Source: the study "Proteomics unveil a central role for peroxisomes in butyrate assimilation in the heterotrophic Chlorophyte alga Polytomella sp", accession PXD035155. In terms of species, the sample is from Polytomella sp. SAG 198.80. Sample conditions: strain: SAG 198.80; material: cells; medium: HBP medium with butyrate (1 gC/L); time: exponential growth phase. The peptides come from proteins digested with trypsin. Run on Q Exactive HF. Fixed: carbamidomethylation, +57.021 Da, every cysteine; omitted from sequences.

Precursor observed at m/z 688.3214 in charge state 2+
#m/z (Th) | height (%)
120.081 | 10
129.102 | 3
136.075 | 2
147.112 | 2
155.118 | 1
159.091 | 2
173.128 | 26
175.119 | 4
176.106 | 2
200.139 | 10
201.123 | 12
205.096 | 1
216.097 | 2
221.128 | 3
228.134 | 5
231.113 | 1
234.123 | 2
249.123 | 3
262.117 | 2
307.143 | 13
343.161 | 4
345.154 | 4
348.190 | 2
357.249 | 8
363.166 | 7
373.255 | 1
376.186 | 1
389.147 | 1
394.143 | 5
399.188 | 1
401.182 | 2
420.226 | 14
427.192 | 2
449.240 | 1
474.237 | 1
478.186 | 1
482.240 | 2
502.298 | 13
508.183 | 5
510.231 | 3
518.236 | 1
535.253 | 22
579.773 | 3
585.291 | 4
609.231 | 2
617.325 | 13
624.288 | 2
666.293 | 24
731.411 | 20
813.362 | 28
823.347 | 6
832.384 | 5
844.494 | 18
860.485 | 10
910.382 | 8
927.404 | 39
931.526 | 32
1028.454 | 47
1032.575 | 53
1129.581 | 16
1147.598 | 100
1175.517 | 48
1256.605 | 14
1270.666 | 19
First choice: TVFTNFMDLCK
Estimated confidence: near certain
Runners-up: n/a
PTMs: only the fixed ones
Theoretical neutral mass: 1374.6312 Da
Share of listed intensity explained: 47%
Bonds covered: 9 of 10
Order taken from the database: T1-V2
Marked peaks: [(1175.517, "y9"), (1028.454, "y8"), (927.404, "y7"), (813.362, "y6"), (173.128, "a2"), (666.293, "y5"), (535.253, "y4"), (420.226, "y3"), (307.143, "y2"), (201.123, "b2"), (120.081, "imm F"), (910.382, "y7-NH3"), (363.166, "int FTN"), (394.143, "int FMD"), (508.183, "int NFMD"), (345.154, "int FTN-H2O"), (129.102, "y1-H2O"), (249.123, "int FT"), (510.231, "int FTNF"), (221.128, "int FT-CO"), (147.112, "y1"), (262.117, "int NF"), (216.097, "int TN"), (348.190, "b3"), (234.123, "int NF-CO"), (449.240, "b4"), (389.147, "int DLC"), (231.113, "int FT-H2O")]